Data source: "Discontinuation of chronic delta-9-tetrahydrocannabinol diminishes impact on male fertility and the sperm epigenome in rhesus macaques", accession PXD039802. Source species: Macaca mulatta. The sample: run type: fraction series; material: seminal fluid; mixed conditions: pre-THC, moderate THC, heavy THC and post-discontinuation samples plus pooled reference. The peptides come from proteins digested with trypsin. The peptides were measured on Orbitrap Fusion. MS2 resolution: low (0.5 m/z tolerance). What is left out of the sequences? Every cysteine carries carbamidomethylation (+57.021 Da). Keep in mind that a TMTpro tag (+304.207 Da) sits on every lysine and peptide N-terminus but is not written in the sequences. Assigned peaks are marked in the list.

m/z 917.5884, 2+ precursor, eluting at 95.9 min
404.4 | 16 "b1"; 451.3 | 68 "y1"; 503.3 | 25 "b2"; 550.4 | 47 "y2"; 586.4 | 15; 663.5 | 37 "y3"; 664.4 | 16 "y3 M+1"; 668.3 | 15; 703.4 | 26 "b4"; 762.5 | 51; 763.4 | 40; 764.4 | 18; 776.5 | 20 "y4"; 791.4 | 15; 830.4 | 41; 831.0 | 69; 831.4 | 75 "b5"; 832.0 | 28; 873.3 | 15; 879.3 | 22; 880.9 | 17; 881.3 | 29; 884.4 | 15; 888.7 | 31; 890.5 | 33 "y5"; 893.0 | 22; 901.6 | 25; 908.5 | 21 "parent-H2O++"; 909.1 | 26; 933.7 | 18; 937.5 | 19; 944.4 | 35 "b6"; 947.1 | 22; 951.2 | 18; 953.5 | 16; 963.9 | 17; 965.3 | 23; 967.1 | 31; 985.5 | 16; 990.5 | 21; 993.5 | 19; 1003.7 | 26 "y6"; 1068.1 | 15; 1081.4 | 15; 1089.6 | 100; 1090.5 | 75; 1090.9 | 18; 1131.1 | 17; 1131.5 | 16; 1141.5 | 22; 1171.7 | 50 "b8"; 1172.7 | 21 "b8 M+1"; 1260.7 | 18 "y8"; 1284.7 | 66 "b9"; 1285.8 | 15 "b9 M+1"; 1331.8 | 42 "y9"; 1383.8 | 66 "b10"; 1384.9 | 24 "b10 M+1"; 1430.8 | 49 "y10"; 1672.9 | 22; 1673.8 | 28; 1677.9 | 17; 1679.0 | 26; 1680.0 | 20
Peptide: VVAEQLNLLVK [99%]
Mods: only the fixed ones
Chemical formula: C72[13C]14H150N16[15N]4O22
Mass error: +2.1 ppm
Explained intensity: 42%
Cleavages seen: 10 of 10
Protein: Mannose-6-phosphate isomerase (MPI, G7MYC5)
Location: 208-218
Organism: Macaca mulatta
Precursor neutral mass: 1833.162 Da
Residues the ladder does not order: none